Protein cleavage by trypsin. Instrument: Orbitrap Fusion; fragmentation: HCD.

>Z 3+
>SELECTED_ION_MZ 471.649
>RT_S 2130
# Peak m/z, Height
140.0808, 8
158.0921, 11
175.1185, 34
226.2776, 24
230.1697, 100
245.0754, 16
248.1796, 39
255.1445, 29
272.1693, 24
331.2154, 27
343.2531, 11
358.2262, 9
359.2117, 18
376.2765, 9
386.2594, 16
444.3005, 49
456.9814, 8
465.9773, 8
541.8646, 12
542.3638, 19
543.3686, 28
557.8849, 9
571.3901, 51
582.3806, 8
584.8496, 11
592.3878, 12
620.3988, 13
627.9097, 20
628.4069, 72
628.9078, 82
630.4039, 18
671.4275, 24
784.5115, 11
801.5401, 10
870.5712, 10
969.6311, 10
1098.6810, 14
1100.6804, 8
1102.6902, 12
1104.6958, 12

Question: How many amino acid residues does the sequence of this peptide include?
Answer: Residues: 8.

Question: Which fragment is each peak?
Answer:
175.1185: y1 +R
272.1693: y2 +P
870.5712: y5 +QLK(+229.16)
969.6311: y6 +V
541.8646: y7 2+ +I
331.2154: b1 +(+229.16)-T
444.3005: b2 +I
543.3686: b3 +V
671.4275: b4 +Q
784.5115: b5 +L
571.3901: b6 2+ +K(+229.16)
158.0921: y1-NH3
255.1445: y2-NH3
465.9773: prec-NH3 3+
230.1697: intact tag

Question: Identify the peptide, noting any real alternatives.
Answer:
1. (+229.16)-TIVQLK(+229.16)PR | 99%

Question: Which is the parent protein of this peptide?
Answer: Microtubule-actin cross-linking factor 1, isoforms 1/2/3/4/5 (MACF1, Q9UPN3), residues 854 to 861.

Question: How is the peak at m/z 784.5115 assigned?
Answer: Peak m/z 784.5115 -> b5: the first 5 residues (TIVQL), charge 1+.